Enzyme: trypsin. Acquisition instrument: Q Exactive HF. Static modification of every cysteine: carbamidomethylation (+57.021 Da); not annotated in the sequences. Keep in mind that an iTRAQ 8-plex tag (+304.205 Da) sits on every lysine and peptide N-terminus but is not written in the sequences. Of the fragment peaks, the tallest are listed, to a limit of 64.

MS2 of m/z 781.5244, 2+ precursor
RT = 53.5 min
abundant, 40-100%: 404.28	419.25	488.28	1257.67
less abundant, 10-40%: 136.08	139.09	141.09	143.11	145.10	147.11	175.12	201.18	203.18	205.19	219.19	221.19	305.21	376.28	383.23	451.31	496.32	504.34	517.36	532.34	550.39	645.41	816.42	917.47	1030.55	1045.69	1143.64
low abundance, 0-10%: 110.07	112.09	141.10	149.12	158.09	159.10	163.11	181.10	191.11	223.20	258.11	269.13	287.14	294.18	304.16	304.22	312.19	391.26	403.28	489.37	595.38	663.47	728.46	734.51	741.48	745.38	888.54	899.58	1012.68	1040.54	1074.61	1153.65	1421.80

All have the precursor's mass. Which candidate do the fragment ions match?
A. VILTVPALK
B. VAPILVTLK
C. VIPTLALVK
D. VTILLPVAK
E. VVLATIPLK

Selected: C, VIPTLALVK. Matches (b and y ions) = 4 for A, 2 for B, 9 for C, 2 for D and 2 for E.

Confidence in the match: 99%
Labelled peaks:
451.31	y1
550.39	y2
663.47	y3
734.51	y4
1045.69	y7
404.28	b1
517.36	b2
899.58	b6
1012.68	b7
376.28	a1
489.37	a2
294.18	int(IPT-H2O)
312.19	int(IPT)
383.23	int(PTLA)
496.32	int(PTLAL)
595.38	int(PTLALV)
305.21	whole tag